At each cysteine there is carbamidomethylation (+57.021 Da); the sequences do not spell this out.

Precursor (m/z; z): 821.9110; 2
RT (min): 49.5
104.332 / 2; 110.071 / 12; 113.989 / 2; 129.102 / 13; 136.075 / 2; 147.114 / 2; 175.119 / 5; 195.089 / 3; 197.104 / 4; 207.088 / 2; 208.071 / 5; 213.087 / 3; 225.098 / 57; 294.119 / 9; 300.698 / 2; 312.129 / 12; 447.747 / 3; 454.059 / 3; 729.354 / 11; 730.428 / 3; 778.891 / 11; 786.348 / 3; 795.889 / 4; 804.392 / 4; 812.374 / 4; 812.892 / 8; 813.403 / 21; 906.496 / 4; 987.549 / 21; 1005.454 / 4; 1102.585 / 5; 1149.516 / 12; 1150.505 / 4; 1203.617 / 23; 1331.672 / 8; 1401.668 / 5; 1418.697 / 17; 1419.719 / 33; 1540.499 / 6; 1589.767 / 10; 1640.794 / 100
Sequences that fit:
* SHSQTDGSLTNNLLR (almost certain)
Mods: none
Elemental formula: C66H111N23O26
Mass error: +0.2 ppm
Backbone bonds with an ion: 7 of 14
Protein: LP24076p (nis, Q9VQ22)
Organism: Drosophila melanogaster
Neutral mass: 1641.807 Da
Residues whose order the peaks leave open: S1-H2, G7-L9, T10-L14
Fragment matches: 175.119 -> y1, 730.428 -> y6, 987.549 -> y9, 1102.585 -> y10, 1203.617 -> y11, 1331.672 -> y12, 1418.697 -> y13, 225.098 -> b2, 312.129 -> b3, 207.088 -> b2-H2O, 294.119 -> b3-H2O, 197.104 -> a2, 812.892 -> p-H2O^2, 813.403 -> p-NH3^2, 110.071 -> imm(H)

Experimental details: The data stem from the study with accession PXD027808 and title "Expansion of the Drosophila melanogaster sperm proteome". Source species: Drosophila melanogaster. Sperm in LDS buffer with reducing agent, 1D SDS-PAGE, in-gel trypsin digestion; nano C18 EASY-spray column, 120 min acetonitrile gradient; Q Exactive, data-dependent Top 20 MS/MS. Experimental condition: strain: w1118; material: sperm from seminal vesicles; time: 7 days old; medium: cornmeal medium. Digestion was done with trypsin. Mass spectrometer used: Q Exactive.